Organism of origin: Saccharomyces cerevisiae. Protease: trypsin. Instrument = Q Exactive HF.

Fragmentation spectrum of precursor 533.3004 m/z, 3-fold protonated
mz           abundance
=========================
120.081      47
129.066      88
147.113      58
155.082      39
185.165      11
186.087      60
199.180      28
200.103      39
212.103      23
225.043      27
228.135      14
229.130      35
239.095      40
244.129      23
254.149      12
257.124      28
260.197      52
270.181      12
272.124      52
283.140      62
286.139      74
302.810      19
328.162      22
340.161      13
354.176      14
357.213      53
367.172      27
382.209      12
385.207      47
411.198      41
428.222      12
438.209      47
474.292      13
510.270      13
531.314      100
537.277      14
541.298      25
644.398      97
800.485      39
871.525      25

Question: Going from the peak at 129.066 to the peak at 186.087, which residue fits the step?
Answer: The separation is 57.021, consistent with glycine (G) at residue mass 57.021.

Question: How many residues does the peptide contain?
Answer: The peptide has 19 residues.

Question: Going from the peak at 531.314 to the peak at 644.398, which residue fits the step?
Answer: Measured gap 113.084 versus residue mass 113.084: a match to leucine or isoleucine (L/I).

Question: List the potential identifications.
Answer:
* GAGAGAAVTAAGVLGDVIK, very high

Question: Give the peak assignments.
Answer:
  531.314 y5
  644.398 y6
  129.066 b2
  286.139 internal LGD
  186.087 b3
  147.113 y1
  260.197 y2
  272.124 internal GDV
  438.209 b7-H2O
  385.207 internal VLGD
  200.103 internal AGA
  800.485 y8
  229.130 a4
  257.124 b4
  367.172 b6-H2O
  871.525 y9
  244.129 internal TAA
  228.135 internal AGV
  537.277 b8-H2O
  474.292 y4
  270.181 internal GVL

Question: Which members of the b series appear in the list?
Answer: b2, b3 and b4.

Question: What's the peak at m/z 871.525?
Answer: You are looking at y9 at m/z 871.525, which corresponds to the last 9 residues (AGVLGDVIK), charge 1+.

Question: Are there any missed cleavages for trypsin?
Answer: None.

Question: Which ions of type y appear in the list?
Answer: y1, y2, y4, y5, y6, y8 and y9.